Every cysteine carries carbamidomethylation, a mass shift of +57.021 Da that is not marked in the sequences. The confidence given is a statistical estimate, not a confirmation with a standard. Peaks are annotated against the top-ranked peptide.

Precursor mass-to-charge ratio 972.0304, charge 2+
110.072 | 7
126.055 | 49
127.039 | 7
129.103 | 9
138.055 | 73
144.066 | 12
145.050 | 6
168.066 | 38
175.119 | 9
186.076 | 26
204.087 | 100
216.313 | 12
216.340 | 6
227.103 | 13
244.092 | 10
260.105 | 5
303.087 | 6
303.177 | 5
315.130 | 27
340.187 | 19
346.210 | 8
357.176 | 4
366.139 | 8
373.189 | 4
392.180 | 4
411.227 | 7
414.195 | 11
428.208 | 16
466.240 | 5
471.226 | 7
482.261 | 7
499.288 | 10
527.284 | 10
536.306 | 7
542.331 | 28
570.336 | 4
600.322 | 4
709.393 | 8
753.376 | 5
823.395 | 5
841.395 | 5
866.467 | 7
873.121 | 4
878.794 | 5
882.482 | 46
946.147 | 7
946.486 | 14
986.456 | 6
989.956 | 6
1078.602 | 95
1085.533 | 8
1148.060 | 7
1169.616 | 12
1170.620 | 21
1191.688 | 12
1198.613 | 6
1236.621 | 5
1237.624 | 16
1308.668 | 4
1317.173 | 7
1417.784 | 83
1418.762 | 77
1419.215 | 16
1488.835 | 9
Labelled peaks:
175.119 → y1 +R
303.177 → y3 +GA
570.336 → y6 +PAV
882.482 → y10
1078.602 → y12 +PV
1191.688 → y13 +L
1417.784 → y15 +PE
709.393 → y15(2+)
340.187 → int PEL
411.227 → int APEL
536.306 → int PELPV
Ranked matches:
1) IVNGAAPELPVPTGGPAVGAR: fairly high
Precursor error: -8.9 ppm | Cleavages seen: 7 of 20 | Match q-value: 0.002 | From protein: V-type proton ATPase subunit B, brain isoform (ATP6V1B2, P21281) | Residues: 9-29 | Precursor neutral mass: 1942.046 Da | Specificity: one end was not made by the enzyme

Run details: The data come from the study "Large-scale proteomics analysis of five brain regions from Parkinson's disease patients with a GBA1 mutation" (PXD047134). The sample originates from Homo sapiens. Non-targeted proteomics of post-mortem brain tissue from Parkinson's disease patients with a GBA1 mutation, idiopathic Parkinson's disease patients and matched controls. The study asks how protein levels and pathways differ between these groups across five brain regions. Experimental condition: material: brain tissue; clinical group: idiopathic Parkinson's disease. The protease here was trypsin. Fragment spectra were generated by HCD and measured on Q Exactive HF.